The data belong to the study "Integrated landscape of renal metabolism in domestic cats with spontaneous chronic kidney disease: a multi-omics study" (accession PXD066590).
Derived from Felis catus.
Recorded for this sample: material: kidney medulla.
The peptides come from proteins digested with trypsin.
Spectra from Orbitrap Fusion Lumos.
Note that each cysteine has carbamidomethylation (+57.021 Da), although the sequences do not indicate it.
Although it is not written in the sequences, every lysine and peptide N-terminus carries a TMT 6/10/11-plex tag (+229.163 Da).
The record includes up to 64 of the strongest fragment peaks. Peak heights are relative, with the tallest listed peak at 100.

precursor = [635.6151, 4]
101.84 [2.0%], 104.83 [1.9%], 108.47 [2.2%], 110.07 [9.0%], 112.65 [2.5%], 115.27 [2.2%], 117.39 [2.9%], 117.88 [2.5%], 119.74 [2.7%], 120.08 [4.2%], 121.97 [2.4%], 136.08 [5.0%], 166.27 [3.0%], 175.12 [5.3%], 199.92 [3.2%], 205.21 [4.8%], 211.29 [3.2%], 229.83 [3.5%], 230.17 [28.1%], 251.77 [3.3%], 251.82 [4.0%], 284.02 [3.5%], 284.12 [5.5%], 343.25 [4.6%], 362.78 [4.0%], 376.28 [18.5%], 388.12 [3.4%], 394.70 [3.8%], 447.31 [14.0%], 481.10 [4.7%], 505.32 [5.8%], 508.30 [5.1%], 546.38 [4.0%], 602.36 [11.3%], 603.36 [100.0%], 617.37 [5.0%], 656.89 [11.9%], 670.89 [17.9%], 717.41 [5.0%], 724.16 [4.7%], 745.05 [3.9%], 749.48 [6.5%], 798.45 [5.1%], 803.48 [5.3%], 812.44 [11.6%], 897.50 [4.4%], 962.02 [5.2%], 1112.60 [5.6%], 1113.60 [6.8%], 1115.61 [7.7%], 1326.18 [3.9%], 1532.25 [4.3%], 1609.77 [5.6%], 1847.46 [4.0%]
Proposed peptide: AQPARPPPPAQPGEIGEAVAK (prob. 90%)
Modifications: only the fixed ones | Calculated monoisotopic mass: 2538.4324 Da | Precursor error: -0.4 ppm | Bond coverage: 8 of 20 | Neutral mass: 2538.431 Da | Residues whose order the peaks leave open: A1-Q11, P12-E14
What each peak is: 376.28 (y1 +K), 447.31 (y2 +A), 546.38 (y3 +V), 803.48 (y6 +GEA), 670.89 (b11^2), 812.44 (b14^2 +PGE), 897.50 (b16^2 +IG), 962.02 (b17^2 +E), 230.17 (tag ion)